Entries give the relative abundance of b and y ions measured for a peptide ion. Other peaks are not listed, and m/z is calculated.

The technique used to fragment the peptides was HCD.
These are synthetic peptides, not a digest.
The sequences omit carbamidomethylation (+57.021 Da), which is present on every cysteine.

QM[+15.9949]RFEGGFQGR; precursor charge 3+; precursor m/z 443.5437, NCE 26
175.119 -> 61 y_1
180.603 -> 61 y_3++
232.140 -> 415 y_2
254.137 -> 256 y_4++
276.101 -> 12 b_2
282.648 -> 85 y_5++
290.139 -> 12 b_4++
311.159 -> 85 y_6++
354.660 -> 73 b_5++
360.199 -> 1000 y_3
411.682 -> 37 b_7++
432.202 -> 61 b_3
507.267 -> 366 y_4
527.265 -> 232 y_9++
564.289 -> 390 y_5
577.756 -> 24 b_10++
600.783 -> 232 y_10++
621.310 -> 963 y_6
708.313 -> 24 b_5
750.353 -> 110 y_7
822.356 -> 61 b_7

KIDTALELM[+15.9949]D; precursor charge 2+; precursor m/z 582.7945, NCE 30
134.045 -> 110 y_1
242.186 -> 30 b_2
281.080 -> 1000 y_2
321.695 -> 30 b_6++
357.213 -> 100 b_3
386.216 -> 110 b_7++
394.164 -> 320 y_3
442.758 -> 50 b_8++
458.261 -> 40 b_4
516.276 -> 40 b_9++
523.207 -> 50 y_4
529.298 -> 150 b_5
636.291 -> 30 y_5
642.382 -> 350 b_6
771.425 -> 910 b_7
884.509 -> 700 b_8

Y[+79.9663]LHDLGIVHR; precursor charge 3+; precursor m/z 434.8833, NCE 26
156.593 -> 90 y_2++
175.119 -> 180 y_1
206.127 -> 290 y_3++
262.669 -> 60 y_4++
291.180 -> 90 y_5++
305.107 -> 30 b_4++
312.178 -> 570 y_2
347.722 -> 50 y_6++
390.160 -> 40 b_6++
405.235 -> 20 y_7++
411.246 -> 1000 y_3
473.764 -> 200 y_8++
494.180 -> 60 b_3
524.330 -> 100 y_4
530.307 -> 20 y_9++
581.352 -> 130 y_5
609.207 -> 230 b_4
694.436 -> 20 y_6
722.291 -> 110 b_5
779.312 -> 910 b_6
809.463 -> 30 y_7
892.396 -> 300 b_7
991.465 -> 30 b_8

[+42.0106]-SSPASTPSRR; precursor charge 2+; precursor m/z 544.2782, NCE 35
175.119 -> 510 y_1
308.680 -> 60 y_5++
314.135 -> 180 b_3
331.220 -> 10 y_2
352.196 -> 90 y_6++
385.172 -> 130 b_4
387.714 -> 20 y_7++
436.241 -> 1000 y_8++
472.204 -> 20 b_5
479.757 -> 360 y_9++
515.305 -> 210 y_4
616.353 -> 70 y_5
703.385 -> 100 y_6
774.422 -> 70 y_7
871.474 -> 70 y_8
913.437 -> 110 b_9

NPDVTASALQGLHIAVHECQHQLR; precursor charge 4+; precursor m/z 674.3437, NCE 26
212.103 -> 194 b_2
327.130 -> 32 b_3
426.198 -> 97 b_4
609.313 -> 97 y_15+++
639.312 -> 65 y_10++
647.008 -> 129 y_16+++
670.687 -> 129 y_17+++
695.854 -> 97 y_11++
699.697 -> 452 y_18+++
723.376 -> 516 y_19+++
757.059 -> 1000 y_20+++
764.383 -> 161 y_12++
790.082 -> 290 y_21+++
828.424 -> 258 y_22+++
849.436 -> 226 y_14++
913.466 -> 226 y_15++
970.008 -> 129 y_16++
1049.042 -> 129 y_18++

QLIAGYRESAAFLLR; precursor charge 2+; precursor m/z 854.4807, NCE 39
175.119 -> 1000 y_1
242.150 -> 750 b_2
288.203 -> 110 y_2
355.234 -> 240 b_3
401.287 -> 90 y_3
466.253 -> 50 b_8++
531.806 -> 30 y_9++
548.355 -> 40 y_4
619.393 -> 50 y_5
641.849 -> 30 y_11++
677.367 -> 40 y_12++
690.430 -> 100 y_6
733.909 -> 40 y_13++
777.462 -> 280 y_7
802.457 -> 40 b_7
906.504 -> 270 y_8
1018.532 -> 40 b_9
1160.606 -> 150 b_11
1307.674 -> 190 b_12
1420.758 -> 40 b_13
1533.842 -> 90 b_14

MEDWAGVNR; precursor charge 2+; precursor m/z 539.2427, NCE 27
175.119 -> 60 y_1
261.090 -> 380 b_2
289.162 -> 90 y_2
376.117 -> 360 b_3
388.230 -> 20 y_3
445.252 -> 560 y_4
516.289 -> 590 y_5
562.197 -> 50 b_4
633.234 -> 70 b_5
702.368 -> 420 y_6
817.395 -> 1000 y_7
946.438 -> 350 y_8

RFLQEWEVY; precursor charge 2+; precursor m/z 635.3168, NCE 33
182.081 -> 300 y_1
281.150 -> 130 y_2
304.177 -> 10 b_2
417.261 -> 50 b_3
430.724 -> 30 b_6++
495.246 -> 20 b_7++
545.319 -> 110 b_4
674.362 -> 400 b_5
860.441 -> 310 b_6
989.484 -> 1000 b_7
1088.552 -> 140 b_8